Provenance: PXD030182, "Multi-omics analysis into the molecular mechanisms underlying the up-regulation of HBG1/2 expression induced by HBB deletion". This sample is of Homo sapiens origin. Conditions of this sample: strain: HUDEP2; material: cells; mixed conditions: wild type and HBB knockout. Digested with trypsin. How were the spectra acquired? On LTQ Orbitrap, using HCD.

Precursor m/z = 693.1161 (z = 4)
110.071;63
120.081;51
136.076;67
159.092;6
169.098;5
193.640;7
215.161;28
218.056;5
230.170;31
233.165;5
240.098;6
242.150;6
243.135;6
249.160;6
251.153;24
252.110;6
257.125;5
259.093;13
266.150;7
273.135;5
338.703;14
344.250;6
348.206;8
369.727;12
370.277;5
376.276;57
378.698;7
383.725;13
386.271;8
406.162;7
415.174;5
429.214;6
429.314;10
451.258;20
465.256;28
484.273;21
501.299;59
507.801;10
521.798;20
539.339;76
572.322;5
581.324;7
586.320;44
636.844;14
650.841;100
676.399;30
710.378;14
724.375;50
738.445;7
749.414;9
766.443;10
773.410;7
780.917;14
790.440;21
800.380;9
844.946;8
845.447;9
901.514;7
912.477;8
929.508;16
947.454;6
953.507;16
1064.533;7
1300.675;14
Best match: [+229.1629]-RDPPAYIEEFLQQYNHYK[+229.1629]
Posterior probability: 99%
Mods: a TMT 6/10/11-plex tag on the N-terminus and a TMT 6/10/11-plex tag on K18
Formula: C123[13C]8H191N29[15N]2O35
Theoretical neutral mass: 2768.4328 Da
Mass error: +0.9 ppm
Matched intensity: 85%
Bond coverage: 16 of 17
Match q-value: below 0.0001
Organism: Homo sapiens
Residues the ladder does not order: none
Labelled peaks: 650.84 -> b9++; 539.34 -> y2; 136.08 -> imm Y; 110.07 -> imm H; 501.30 -> b2; 376.28 -> y1; 120.08 -> imm F; 724.38 -> b10++; 586.32 -> b8++; 230.17 -> cleaved tag; 676.40 -> y3; 465.26 -> b6++; 251.15 -> b2++; 790.44 -> y4; 484.27 -> b2-NH3; 521.80 -> b7++; 953.51 -> y5; 929.51 -> b6; 1300.68 -> b9; 338.70 -> y3++; 780.92 -> b11++; 383.73 -> b5++; 259.09 -> int(EE); 766.44 -> b5; 749.41 -> b5-NH3; 845.45 -> b12++ M+1; 386.27 -> b1; 844.95 -> b12++; 348.21 -> b4++; 912.48 -> b6-NH3; 581.32 -> b3-NH3; 901.51 -> a6; 193.64 -> b1++; 1064.53 -> y6-NH3; 266.15 -> int(PPA); 738.45 -> a5; 773.41 -> y4-NH3; 406.16 -> int(EEF); 243.14 -> int(IE); 429.21 -> int(PPAY); 242.15 -> b2-H2O++; 252.11 -> int(NH); 415.17 -> int(YNH); 169.10 -> int(PA); 257.13 -> int(QQ)